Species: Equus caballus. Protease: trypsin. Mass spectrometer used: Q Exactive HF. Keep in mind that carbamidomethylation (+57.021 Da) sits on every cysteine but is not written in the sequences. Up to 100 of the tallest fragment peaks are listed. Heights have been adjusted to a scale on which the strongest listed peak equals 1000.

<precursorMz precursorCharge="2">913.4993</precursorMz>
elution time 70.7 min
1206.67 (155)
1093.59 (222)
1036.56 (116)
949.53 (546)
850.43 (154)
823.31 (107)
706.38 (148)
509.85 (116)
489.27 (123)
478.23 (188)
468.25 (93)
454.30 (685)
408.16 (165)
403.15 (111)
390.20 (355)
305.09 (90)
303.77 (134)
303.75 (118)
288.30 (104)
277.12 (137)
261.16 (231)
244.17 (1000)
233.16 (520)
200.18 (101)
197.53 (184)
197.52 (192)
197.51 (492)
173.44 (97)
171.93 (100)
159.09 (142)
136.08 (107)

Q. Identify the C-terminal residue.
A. Lysine, i.e. K.

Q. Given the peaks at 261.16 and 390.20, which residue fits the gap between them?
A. Spacing 129.04 -> glutamate (E), residue mass 129.04.

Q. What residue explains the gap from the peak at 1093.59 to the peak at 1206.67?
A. Spacing 113.08 -> leucine or isoleucine (L/I), residue mass 113.08.

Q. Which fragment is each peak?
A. 244.17 = y2, 454.30 = y4, 949.53 = y9, 233.16 = a2, 390.20 = b3, 261.16 = b2, 1093.59 = y11, 408.16 = int(FEM), 1206.67 = y12, 277.12 = int(FE), 1036.56 = y10

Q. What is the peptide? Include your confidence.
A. LFEMVLGSPPDSVPLPK (secure)

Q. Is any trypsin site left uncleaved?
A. Missed sites: 0.

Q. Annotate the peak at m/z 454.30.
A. m/z 454.30 is assigned as y4, that is, the last 4 residues (PLPK), charge 1+.

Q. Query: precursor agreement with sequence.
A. m/z (calc) = 913.4921; error = +7.9 ppm.